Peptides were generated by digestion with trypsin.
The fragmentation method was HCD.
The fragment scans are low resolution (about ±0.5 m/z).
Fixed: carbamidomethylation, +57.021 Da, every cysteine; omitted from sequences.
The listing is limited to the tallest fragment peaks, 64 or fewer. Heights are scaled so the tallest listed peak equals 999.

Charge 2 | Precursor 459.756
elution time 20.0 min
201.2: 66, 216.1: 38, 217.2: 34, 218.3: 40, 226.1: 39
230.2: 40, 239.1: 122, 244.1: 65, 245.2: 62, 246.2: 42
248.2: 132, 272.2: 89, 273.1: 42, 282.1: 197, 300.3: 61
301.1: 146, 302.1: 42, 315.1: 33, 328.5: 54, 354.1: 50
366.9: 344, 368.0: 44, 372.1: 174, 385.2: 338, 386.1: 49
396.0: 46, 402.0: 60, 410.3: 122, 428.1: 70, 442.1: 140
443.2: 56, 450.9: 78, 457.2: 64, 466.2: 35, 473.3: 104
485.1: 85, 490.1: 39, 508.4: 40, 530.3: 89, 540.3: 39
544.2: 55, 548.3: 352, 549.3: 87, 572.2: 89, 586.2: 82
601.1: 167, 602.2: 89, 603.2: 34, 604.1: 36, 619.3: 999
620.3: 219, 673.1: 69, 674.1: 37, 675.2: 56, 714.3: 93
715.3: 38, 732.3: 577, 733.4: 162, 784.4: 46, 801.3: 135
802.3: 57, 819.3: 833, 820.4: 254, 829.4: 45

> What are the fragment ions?
248.2 = y2 +TK, 385.2 = y3 +H, 548.3 = y4 +Y, 619.3 = y5 +A, 732.3 = y6 +I, 366.9 = y6^2+, 819.3 = y7 +S, 410.3 = y7^2+, 300.3 = b3 +VSI, 230.2 = y2-H2O, 530.3 = y4-H2O, 301.1 = y5-H2O^2+, 282.1 = b3-H2O, 272.2 = a3, 386.1 = y3 isotope, 549.3 = y4 isotope, 620.3 = y5 isotope, 733.4 = y6 isotope, 820.4 = y7 isotope

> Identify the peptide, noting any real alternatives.
VSIAYHTK
Assignment confidence: 99%
Runners-up: none in contention

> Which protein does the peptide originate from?
Uncharacterized protein YqjY (yqjY, P54562), residues 114 to 121.

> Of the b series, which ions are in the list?
b3.

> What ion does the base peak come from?
The ion y5 gives the peak at m/z 619.3; it corresponds to the last 5 residues (AYHTK), charge 1+.